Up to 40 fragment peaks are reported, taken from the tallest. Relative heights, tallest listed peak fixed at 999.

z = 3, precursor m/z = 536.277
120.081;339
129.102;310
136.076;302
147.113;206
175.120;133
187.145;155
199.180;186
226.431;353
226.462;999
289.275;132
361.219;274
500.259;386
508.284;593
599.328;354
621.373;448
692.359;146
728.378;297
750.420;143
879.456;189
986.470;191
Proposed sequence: QRSQVEEELFSVR, 0.99
PTMs: none
Calculated mass: 1605.8111 Da
Intensity explained: 55%
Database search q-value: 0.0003
Source protein: Plectin (PLEC, Q15149)
Location: 2359-2371
Measured neutral mass: 1605.809 Da
Residues whose order the peaks leave open: Q1-Q4, S11-V12
Fragment assignments: 120.081 = immonium F, 175.120 = y(1), 361.219 = y(3), 500.259 = b(4), 508.284 = y(4), 599.328 = b(5), 621.373 = y(5), 728.378 = b(6), 750.420 = y(6), 879.456 = y(7), 986.470 = b(8)

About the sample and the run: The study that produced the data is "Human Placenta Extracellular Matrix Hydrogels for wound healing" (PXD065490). Sample organism: Homo sapiens. Sample details: material: decellularized placental extracellular matrix. Protease: trypsin. For these measurements the instrument was Orbitrap Exploris 480.